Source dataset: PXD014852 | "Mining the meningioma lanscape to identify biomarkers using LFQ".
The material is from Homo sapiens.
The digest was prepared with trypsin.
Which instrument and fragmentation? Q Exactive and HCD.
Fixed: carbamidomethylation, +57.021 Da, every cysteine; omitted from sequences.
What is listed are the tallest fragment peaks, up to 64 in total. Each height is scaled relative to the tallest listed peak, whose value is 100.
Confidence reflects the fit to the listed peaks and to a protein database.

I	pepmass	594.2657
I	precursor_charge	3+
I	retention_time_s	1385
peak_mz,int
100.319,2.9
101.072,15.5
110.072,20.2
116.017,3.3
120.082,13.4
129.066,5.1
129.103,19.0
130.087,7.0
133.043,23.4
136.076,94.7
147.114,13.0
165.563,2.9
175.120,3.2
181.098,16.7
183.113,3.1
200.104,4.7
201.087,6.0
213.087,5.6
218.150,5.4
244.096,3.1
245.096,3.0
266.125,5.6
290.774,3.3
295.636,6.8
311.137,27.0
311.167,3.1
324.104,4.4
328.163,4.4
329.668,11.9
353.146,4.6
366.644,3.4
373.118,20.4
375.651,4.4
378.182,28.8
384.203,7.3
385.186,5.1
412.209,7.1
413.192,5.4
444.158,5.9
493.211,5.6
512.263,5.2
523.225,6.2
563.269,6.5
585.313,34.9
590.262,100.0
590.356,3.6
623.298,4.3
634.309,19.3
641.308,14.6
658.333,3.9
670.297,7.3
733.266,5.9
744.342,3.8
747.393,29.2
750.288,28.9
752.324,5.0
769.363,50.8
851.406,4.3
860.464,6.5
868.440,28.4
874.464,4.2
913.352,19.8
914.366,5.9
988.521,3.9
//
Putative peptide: VFHQEQVYCPDCAK
Confidence: very strong
Mods: only the fixed ones | Chemical formula: C77H113N21O24S2 | Precursor error: +2.5 ppm | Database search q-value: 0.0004 | Neutral mass: 1779.775 Da | Peptide ends: one end was not made by the enzyme | Order taken from the database: V1-H3
Peak labels:
147.114: y1
218.150: y2
378.182: y3
493.211: y4
590.262: y5
295.636: y5²⁺
750.288: y6
375.651: y6²⁺
913.352: y7
384.203: b3
512.263: b4
641.308: b5
769.363: b6
385.186: b6²⁺
868.440: b7
129.103: y1-H2O
130.087: y1-NH3
733.266: y6-NH3
366.644: y6-H2O²⁺
623.298: b5-H2O
851.406: b7-NH3
213.087: PD internal
266.125: HQ internal
324.104: YC internal
373.118: CPD internal
413.192: FHQ internal
444.158: PDCA internal
523.225: HQEQ internal
101.072: imm. Q
110.072: imm. H
120.082: imm. F
133.043: imm. C(cam)
136.076: imm. Y